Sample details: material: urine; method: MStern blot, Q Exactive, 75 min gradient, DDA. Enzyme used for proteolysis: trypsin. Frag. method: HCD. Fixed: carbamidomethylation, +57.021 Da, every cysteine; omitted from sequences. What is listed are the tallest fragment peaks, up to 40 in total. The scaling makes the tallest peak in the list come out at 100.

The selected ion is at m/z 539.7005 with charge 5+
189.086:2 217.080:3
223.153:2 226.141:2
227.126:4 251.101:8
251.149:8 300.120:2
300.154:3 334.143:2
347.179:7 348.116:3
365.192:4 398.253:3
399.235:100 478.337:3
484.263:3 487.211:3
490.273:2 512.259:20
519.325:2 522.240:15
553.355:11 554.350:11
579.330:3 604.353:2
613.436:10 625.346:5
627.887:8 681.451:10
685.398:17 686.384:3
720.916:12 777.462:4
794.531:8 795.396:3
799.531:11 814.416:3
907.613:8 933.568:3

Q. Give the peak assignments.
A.
ion	m/z
int(TS)	189.086
int(SE)	217.080
a2	223.153
b2	251.149
int(LAD)	300.154
b3-H2O	347.179
b3	365.192
a4	484.263
b4	512.259
y4	553.355
y9(2+)	554.350
b5	625.346
y10(2+)	627.887
y5	681.451
y11(2+)	685.398
y12(2+)	720.916
y13(2+)	777.462
y6	794.531
y7	907.613

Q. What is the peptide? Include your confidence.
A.
- HLNFLTSEQALADFAELIKHLKR [very strong]

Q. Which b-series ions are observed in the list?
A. b2, b3, b4 and b5.